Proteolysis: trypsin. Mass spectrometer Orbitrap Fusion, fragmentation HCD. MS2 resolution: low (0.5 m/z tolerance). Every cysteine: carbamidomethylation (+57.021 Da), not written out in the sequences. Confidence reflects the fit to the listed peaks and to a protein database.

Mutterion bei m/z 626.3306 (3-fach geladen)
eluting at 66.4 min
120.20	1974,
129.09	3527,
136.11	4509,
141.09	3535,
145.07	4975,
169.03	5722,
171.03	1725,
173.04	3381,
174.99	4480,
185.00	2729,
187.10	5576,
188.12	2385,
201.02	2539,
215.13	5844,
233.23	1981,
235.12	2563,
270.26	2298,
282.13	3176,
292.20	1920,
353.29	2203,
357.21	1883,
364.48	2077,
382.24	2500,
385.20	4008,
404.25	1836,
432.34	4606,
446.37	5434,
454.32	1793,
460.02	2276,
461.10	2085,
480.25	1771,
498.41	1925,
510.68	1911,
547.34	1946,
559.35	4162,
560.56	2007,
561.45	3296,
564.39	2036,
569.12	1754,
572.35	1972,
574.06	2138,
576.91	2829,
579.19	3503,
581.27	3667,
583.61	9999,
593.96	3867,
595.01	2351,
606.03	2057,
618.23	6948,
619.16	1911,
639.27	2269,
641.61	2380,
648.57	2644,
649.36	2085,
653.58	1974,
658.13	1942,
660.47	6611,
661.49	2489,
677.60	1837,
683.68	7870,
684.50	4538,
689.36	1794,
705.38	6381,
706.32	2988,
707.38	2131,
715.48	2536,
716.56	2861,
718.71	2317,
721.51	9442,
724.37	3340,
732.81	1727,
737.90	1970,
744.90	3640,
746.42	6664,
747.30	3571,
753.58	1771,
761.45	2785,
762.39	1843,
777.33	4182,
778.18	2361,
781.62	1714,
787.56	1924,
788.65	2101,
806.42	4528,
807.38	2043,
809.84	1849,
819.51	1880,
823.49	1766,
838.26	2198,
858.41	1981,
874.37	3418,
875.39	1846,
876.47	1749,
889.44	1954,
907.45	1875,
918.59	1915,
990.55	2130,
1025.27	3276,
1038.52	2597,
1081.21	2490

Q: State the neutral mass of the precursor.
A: A neutral mass of 1875.970 Da follows from (m/z − 1.00728) × 3.

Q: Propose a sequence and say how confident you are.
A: TLVAVLENYQQADGSIR, firm

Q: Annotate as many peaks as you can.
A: 618.23 (y6) | 746.42 (y7) | 215.13 (b2) | 187.10 (a2) | 432.34 (y4) | 136.11 (imm(Y)) | 174.99 (y1) | 385.20 (b4) | 747.30 (y7 13C) | 874.37 (y8) | 547.34 (y5) | 619.16 (y6 13C) | 357.21 (y3-18 or a4) | 875.39 (y8 13C)

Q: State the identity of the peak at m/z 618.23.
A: That's y6 at m/z 618.23, in other words the last 6 residues (ADGSIR), charge 1+.

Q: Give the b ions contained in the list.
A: b2 and b4.

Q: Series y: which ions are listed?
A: y1, y4, y5, y6, y7 and y8.

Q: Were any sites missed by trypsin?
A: There are none.